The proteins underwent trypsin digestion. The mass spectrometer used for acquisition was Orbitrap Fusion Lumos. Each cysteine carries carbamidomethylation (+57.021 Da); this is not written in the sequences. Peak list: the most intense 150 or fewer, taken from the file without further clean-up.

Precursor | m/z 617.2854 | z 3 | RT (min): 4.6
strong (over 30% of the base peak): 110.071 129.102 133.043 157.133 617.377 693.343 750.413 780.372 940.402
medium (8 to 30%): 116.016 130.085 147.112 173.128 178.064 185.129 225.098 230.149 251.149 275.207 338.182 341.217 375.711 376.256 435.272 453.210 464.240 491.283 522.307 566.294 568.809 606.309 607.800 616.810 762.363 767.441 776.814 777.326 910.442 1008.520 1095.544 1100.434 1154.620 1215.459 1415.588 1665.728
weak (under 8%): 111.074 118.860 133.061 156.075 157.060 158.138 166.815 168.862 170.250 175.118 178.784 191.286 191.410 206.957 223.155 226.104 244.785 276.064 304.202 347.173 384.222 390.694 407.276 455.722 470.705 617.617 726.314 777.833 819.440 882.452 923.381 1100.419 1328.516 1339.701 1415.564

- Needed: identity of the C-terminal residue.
  Lysine [K].

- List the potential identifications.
  AILHSIDCCSSDDTKK [almost certain]

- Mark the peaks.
  110.071 imm(H); 111.074 imm(H)+i; 129.102 y1-18; 130.085 y1-17; 133.043 imm(C(cam)); 147.112 y1; 157.133 a2; 158.138 a2+i; 185.129 b2; 223.155 int. LH-28; 225.098 int. HS; 230.149 int. TK; 251.149 int. LH; 275.207 y2; 276.064 int. DC; 338.182 int. LHS; 347.173 y6^2; 375.711 b7^2; 376.256 y3; 390.694 y7^2; 407.276 a4; 435.272 b4; 453.210 int. HSID; 455.722 b8^2; 470.705 y8^2; 491.283 y4; 522.307 b5; 606.309 y5; 693.343 y6; 750.413 b7; 762.363 y7-18; 776.814 y13^2; 780.372 y7; 882.452 a8; 910.442 b8; 923.381 y8-17; 940.402 y8; 1100.434 y9; 1215.459 y10; 1415.588 y12; 1665.728 y14

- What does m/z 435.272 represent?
  m/z 435.272: b4, the first 4 residues (AILH), charge 1+.